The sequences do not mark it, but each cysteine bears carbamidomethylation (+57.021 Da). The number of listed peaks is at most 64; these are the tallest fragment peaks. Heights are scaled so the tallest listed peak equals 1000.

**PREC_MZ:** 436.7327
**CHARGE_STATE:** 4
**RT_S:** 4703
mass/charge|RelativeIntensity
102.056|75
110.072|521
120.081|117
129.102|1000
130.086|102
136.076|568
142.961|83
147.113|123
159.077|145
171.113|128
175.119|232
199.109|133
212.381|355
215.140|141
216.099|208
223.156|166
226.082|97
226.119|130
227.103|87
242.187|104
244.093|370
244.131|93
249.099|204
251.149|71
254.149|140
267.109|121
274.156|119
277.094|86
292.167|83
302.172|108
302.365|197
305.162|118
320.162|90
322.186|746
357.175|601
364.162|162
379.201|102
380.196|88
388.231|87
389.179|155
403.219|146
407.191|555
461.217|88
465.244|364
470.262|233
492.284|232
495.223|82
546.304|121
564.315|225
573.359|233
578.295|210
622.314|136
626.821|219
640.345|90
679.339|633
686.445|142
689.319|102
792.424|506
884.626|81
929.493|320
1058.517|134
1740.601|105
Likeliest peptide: IKYSPPEHIDEIFR
Posterior probability: 0.99
Close rivals: n/a
Modifications: none
Calculated mass: 1742.8992 Da
Precursor error: +1.4 ppm
Intensity explained: 52%
Protein match: Large ribosomal subunit protein mL38 (MRPL35, Q06678)
Location: 62-75
Species: Saccharomyces cerevisiae
Order not shown by the fragments: I1-K2, Y3-S4, E11-I12
Ion assignments: {"322.186": "y2", "679.339": "y5", "136.076": "imm Y", "110.072": "imm H", "792.424": "y6", "465.244": "y7 2+", "929.493": "y7", "492.284": "b4", "175.119": "y1", "564.315": "y4", "626.821": "y10 2+", "578.295": "y9 2+", "249.099": "internal-EH-H2O", "223.156": "internal-HI-CO", "364.162": "internal-PEH", "1058.517": "y8", "199.109": "internal-PE-CO", "267.109": "internal-EH", "546.304": "y4-H2O", "305.162": "y2-NH3", "120.081": "imm F", "242.187": "b2", "379.201": "internal-KYS", "461.217": "internal-PPEH", "380.196": "internal-EHI", "388.231": "b3-NH3", "227.103": "internal-PE", "292.167": "internal-KY", "495.223": "internal-EHID", "102.056": "imm E", "251.149": "internal-HI"}

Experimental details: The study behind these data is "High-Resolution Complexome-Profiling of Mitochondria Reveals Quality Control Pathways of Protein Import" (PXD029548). Source species: Saccharomyces cerevisiae. Complexome profiling of yeast mitochondria: digitonin-solubilised mitochondrial protein assemblies were separated by blue native gel electrophoresis, the gel lane was cryo-sliced into 0.3 mm slices and each slice was analysed by quantitative LC-MS to build abundance-mass profiles for the mitochondrial proteome. The profiles were used to find assemblies and quality-control factors at the protein import gate. The peptides result from digestion with trypsin. Data were collected on Orbitrap Exploris 480.